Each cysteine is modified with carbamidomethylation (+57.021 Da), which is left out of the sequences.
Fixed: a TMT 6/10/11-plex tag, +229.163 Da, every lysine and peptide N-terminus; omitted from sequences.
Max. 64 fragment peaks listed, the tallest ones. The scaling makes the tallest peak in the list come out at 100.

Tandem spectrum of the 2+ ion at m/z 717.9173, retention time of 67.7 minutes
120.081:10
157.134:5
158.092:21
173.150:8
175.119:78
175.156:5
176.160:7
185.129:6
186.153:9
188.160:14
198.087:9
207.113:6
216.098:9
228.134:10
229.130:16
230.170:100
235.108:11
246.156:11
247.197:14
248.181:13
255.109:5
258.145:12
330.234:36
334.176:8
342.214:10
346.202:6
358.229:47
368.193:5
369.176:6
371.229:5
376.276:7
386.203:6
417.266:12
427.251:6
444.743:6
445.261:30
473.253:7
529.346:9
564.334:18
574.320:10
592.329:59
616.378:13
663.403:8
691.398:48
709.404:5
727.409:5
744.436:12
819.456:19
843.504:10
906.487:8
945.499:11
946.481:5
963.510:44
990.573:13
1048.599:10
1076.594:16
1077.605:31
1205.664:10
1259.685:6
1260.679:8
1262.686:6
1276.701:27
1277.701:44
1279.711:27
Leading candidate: QSFVQSGLLAR, very high
Formula: C61[13C]4H108N17[15N]O18
Matched intensity: 77%
Backbone bonds with an ion: 10 of 10
Protein: Tetratricopeptide repeat protein 36 (Ttc36, Q8VBW8)
Protein positions: 121-131
Precursor neutral mass: 1433.820 Da
Fragment matches: F immonium at 120.081 | internal-LA-CO at 157.134 | y1-NH3 at 158.092 | y1 at 175.119 | internal-LA at 185.129 | internal-QS-H2O at 198.087 | internal-SF-CO at 207.113 | internal-QS at 216.098 | internal-VQ at 228.134 | y2-NH3 at 229.130 | tag ion at 230.170 | internal-SF at 235.108 | y2 at 246.156 | internal-SGL at 258.145 | a1 at 330.234 | internal-SFV at 334.176 | y3-NH3 at 342.214 | b1 at 358.229 | internal-SGLL at 371.229 | internal-QSGL at 386.203 | a2 at 417.266 | b2-H2O at 427.251 | b2 at 445.261 | y5 at 529.346 | a3 at 564.334 | b3-H2O at 574.320 | b3 at 592.329 | y6 at 616.378 | a4 at 663.403 | b4 at 691.398 | precursor-NH3++ at 709.404 | y7-NH3 at 727.409 | y7 at 744.436 | b5 at 819.456 | y8 at 843.504 | b6 at 906.487 | b7-H2O at 945.499 | b7-NH3 at 946.481 | b7 at 963.510 | y9 at 990.573 | a8 at 1048.599 | b8 at 1076.594 | y10 at 1077.605

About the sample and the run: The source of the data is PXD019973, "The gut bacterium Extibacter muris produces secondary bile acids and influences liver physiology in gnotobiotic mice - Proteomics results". Species: Mus musculus. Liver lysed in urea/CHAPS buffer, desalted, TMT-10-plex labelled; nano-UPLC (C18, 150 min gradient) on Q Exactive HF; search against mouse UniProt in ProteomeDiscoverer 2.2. Sample details: material: liver. The digesting enzyme was trypsin. Spectra were acquired on Q Exactive HF.